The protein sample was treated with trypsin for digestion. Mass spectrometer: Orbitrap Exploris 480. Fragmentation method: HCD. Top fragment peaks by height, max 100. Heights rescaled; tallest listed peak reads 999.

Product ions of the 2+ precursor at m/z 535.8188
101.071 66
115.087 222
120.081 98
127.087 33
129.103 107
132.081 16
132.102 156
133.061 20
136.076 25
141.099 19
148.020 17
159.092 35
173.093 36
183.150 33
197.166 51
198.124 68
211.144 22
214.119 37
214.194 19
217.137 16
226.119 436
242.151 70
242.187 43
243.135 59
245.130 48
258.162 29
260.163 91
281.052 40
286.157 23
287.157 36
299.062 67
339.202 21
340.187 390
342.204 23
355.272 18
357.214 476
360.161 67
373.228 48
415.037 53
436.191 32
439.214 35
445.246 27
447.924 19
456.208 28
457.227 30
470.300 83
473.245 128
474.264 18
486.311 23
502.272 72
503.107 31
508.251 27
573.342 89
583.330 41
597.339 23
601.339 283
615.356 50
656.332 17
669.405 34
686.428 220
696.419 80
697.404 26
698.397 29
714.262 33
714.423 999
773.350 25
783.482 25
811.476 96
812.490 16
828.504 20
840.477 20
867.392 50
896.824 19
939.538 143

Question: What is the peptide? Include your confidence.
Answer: KLMEVLPQL 0.99

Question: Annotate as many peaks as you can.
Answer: imm. Q at 101.071, y1 at 132.102, int(LP-CO) at 183.150, int(PQ-CO) at 198.124, int(LP) at 211.144, a2 at 214.194, int(LM-CO) at 217.137, int(PQ) at 226.119, y2-H2O at 242.151, b2 at 242.187, y2-NH3 at 243.135, int(LM) at 245.130, y2 at 260.163, y3-H2O at 339.202, y3-NH3 at 340.187, int(EVL) at 342.204, y3 at 357.214, int(MEV) at 360.161, b3 at 373.228, y4 at 470.300, int(LMEV) at 473.245, b4 at 502.272, a5 at 573.342, b5-H2O at 583.330, b5 at 601.339, a6 at 686.428, b6-H2O at 696.419, b6 at 714.423, a7 at 783.482, b7 at 811.476, b8 at 939.538

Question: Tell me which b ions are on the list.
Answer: b2, b3, b4, b5, b6, b7 and b8.

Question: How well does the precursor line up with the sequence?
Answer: The calculated value is m/z 535.8176, and the resulting error is +2.3 ppm.

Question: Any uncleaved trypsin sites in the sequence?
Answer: 1 altogether: after K1.